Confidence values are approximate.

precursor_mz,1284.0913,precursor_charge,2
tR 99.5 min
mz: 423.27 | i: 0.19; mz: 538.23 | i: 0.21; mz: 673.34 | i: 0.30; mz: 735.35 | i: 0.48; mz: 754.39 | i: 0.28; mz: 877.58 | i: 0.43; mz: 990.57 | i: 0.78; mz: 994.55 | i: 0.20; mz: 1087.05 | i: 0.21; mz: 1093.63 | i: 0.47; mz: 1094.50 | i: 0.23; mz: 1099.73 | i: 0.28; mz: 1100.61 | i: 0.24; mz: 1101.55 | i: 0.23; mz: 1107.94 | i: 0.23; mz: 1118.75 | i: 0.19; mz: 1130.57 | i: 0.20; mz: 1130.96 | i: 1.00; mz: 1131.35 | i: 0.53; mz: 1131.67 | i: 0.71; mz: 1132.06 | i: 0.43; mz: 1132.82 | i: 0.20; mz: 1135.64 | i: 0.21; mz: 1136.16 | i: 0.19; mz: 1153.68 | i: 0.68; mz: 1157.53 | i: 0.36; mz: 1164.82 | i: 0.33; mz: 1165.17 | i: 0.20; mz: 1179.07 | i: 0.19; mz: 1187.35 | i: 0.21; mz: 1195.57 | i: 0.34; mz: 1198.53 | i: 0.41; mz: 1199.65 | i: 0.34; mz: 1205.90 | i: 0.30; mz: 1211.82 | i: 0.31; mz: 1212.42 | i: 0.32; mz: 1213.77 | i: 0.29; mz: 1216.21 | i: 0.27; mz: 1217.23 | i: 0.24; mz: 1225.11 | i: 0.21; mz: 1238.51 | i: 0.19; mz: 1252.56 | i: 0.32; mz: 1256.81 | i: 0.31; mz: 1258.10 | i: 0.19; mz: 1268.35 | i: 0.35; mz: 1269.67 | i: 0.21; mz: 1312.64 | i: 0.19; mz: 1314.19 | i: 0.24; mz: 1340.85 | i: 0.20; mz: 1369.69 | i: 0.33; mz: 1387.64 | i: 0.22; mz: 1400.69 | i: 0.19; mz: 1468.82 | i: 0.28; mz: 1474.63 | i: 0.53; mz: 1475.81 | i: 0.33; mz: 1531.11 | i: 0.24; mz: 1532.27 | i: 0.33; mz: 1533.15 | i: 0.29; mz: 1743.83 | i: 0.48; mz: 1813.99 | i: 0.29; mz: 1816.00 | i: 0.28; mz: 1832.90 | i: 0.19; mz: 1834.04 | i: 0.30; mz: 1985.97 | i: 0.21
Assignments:
y12 1474.63
b4 735.35
b7 1093.63
y10 1198.53
y10 isotope 1199.65
y12 isotope 1475.81
b9 1369.69
b13 1813.99
b10 1468.82
y6 754.39
b7 isotope 1094.50
y4 538.23
b6 994.55
y15 1832.90
b8-H2O 1238.51
y3 423.27
Top hit: [TMTpro]-NNSDQMVYIVTEDTDDFTR (almost certain)
PTMs: a TMTpro tag on the N-terminus; Formula: C102[13C]7H168N26[15N]2O41S; Precursor error: -5.4 ppm; Bonds covered: 8 of 18

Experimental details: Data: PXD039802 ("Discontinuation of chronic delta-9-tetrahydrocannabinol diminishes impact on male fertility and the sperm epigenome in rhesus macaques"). The sample analysed here came from Macaca mulatta. Sample details: run type: fraction series; material: seminal fluid; mixed conditions: pre-THC, moderate THC, heavy THC and post-discontinuation samples plus pooled reference. Proteins were proteolysed with trypsin. Data were collected on Orbitrap Fusion. Fragment tolerance: 0.5 m/z.